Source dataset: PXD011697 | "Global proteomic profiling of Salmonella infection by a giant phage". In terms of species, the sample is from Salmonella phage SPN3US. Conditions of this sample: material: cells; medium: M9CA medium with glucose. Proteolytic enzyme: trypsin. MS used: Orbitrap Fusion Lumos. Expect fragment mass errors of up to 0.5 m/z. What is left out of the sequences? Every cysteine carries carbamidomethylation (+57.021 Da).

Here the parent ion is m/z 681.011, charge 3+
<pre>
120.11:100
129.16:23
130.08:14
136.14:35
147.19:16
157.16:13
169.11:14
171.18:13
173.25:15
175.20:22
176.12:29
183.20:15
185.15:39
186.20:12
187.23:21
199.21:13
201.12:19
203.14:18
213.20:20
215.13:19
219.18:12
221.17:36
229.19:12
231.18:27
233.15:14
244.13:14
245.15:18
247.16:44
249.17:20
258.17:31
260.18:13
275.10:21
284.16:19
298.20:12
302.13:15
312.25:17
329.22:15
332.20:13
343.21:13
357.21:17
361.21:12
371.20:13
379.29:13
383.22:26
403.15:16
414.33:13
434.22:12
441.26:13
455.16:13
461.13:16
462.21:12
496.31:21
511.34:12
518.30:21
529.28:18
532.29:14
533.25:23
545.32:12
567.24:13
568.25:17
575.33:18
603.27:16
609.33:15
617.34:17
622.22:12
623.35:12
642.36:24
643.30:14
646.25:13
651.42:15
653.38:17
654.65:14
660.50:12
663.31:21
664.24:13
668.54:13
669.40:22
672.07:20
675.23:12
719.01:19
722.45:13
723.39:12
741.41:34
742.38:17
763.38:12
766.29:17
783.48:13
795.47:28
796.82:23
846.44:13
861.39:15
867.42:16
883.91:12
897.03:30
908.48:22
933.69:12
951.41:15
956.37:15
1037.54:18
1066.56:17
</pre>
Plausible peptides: {"(+26.02)-TFGEAACLQELDALLAHR": 0.90}
Modifications: an acetaldehyde adduct on the N-terminus; Theoretical neutral mass: 2040.0099 Da
Explained peaks:
  120.11 imm. F
  175.20 y1
  247.16 a2
  275.10 b2
  312.25 y2
  332.20 b3
  383.22 y3
  461.13 b4
  496.31 y4
  532.29 b5
  567.24 b10++
  603.27 b6
  609.33 y5
  763.38 b7
  795.47 y7
  883.91 y16++
  908.48 y8
  1037.54 y9